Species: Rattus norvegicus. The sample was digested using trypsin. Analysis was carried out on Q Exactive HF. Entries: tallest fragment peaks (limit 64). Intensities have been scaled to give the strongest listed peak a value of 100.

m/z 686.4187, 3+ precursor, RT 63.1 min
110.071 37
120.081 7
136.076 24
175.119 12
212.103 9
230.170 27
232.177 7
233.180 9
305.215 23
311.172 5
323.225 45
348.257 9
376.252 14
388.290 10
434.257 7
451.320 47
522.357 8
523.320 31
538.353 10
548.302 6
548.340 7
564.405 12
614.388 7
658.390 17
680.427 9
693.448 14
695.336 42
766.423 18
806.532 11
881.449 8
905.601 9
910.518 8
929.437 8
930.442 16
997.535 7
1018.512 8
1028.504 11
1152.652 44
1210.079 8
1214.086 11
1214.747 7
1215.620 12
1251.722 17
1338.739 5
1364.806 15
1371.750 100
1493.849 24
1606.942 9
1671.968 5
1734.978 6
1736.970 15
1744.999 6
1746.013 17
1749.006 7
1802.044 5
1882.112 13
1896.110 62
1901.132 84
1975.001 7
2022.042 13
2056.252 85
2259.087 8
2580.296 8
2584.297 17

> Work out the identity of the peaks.
intact tag (305.215), b(1) (434.257), y(1) (451.320), y(2) (564.405), y(3) (693.448), y(4) (806.532), y(5) (905.601), b(5) (1152.652), b(6) (1251.722), b(7) (1364.806), b(8) (1493.849), b(9) (1606.942)

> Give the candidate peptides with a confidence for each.
[TMTpro]-EK[TMTpro]NGDVIELK[TMTpro]
Assignment confidence: 0.99

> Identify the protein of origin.
Tyrosine-protein phosphatase non-receptor type 11 (Ptpn11, P41499), residues 90 to 99.

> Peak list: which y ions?
y1, y2, y3, y4 and y5.